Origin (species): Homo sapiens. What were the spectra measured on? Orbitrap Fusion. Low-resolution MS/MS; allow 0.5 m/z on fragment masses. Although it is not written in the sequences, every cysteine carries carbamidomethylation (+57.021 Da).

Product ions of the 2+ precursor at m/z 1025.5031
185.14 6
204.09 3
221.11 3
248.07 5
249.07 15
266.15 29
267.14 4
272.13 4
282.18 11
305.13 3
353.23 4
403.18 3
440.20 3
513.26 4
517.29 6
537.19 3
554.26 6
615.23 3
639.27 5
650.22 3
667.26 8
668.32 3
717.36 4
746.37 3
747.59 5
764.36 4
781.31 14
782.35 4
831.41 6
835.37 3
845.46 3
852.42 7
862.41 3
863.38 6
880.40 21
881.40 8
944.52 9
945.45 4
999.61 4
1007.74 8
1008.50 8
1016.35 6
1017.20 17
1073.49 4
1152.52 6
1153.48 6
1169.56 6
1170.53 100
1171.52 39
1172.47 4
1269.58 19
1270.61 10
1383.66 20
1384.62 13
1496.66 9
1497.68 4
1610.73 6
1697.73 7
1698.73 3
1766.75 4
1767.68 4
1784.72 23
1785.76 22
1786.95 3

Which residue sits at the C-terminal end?
R (arginine).

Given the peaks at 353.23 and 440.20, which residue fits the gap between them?
A difference of 86.97 is observed; it matches serine (S), residue mass 87.03.

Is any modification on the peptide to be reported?
Yes. Mods: a heavy SILAC label on R18.

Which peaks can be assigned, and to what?
185.14 is y1; 272.13 is y2; 403.18 is y3; 517.29 is y4; 717.36 is y6; 831.41 is y7; 944.52 is y8; 1073.49 is y9; 1170.53 is y10; 1269.58 is y11; 1383.66 is y12; 1496.66 is y13; 1610.73 is y14; 1697.73 is y15; 1784.72 is y16; 266.15 is b2; 353.23 is b3; 440.20 is b4; 554.26 is b5; 667.26 is b6; 781.31 is b7; 880.40 is b8; 1152.52 is y10-H2O; 1766.75 is y16-H2O; 248.07 is b2-H2O; 249.07 is b2-NH3; 537.19 is b5-NH3; 650.22 is b6-NH3; 764.36 is b7-NH3; 862.41 is b8-H2O; 863.38 is b8-NH3; 639.27 is a6; 852.42 is a8; 668.32 is b6 M+1; 782.35 is b7 M+1; 881.40 is b8 M+1; 945.45 is y8 M+1; 1171.52 is y10 M+1; 1270.61 is y11 M+1; 1384.62 is y12 M+1; 1497.68 is y13 M+1; 1698.73 is y15 M+1; 1767.68 is y16-H2O M+1; 1785.76 is y16 M+1

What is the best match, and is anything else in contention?
HQSSNLNVPELNSINMSR[+10.0083]
Assignment confidence: 0.99
Close rivals: none

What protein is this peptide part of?
Ran-binding protein 9 (RANBP9, Q96S59), residues 532 to 549.

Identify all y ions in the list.
y1, y2, y3, y4, y6, y7, y8, y9, y10, y11, y12, y13, y14, y15 and y16.

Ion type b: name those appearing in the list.
b2, b3, b4, b5, b6, b7 and b8.

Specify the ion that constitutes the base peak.
The identity of the m/z 1170.53 peak is y10: the last 10 residues (PELNSINMSR), charge 1+.